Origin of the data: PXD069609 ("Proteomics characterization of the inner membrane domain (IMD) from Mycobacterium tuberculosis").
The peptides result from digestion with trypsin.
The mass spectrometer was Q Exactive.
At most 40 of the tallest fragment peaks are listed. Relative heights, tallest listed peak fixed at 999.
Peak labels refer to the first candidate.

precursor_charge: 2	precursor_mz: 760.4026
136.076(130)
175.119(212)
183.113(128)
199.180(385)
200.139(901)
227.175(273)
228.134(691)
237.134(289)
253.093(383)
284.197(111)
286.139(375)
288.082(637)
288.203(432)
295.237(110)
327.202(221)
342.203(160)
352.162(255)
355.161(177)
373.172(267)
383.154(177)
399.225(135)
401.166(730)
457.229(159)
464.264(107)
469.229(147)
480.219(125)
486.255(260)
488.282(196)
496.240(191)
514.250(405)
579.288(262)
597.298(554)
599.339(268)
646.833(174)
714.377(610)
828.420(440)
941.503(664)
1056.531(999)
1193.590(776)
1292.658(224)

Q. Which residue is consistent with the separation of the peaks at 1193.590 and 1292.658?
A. Spacing 99.068 -> valine (V), residue mass 99.068.

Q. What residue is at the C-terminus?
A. Arginine (R).

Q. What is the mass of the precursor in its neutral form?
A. 1518.791 Da. Working: subtract the proton mass 1.00728 from the m/z, then multiply by 2.

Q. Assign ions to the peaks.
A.
175.119 y1 +R
288.203 y2 +I
488.282 y4 +AE
714.377 y6 +PE
828.420 y7 +N
941.503 y8 +I
1056.531 y9 +D
1193.590 y10 +H
597.298 y10^2+
1292.658 y11 +V
646.833 y11^2+
228.134 b2 +NI
327.202 b3 +V
464.264 b4 +H
579.288 b5 +D
200.139 a2
237.134 int(VH)
253.093 int(HD)
352.162 int(VHD)
480.219 int(HDIN)

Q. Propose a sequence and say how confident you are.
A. NIVHDINPEAEIR (0.90)

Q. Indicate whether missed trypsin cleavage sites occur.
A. No missed sites.

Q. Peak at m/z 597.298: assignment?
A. The ion y10^2+ gives the peak at m/z 597.298; it corresponds to the last 10 residues (HDINPEAEIR), charge 2+.

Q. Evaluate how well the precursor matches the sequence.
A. Theoretical m/z = 760.3968, thus error = +7.6 ppm.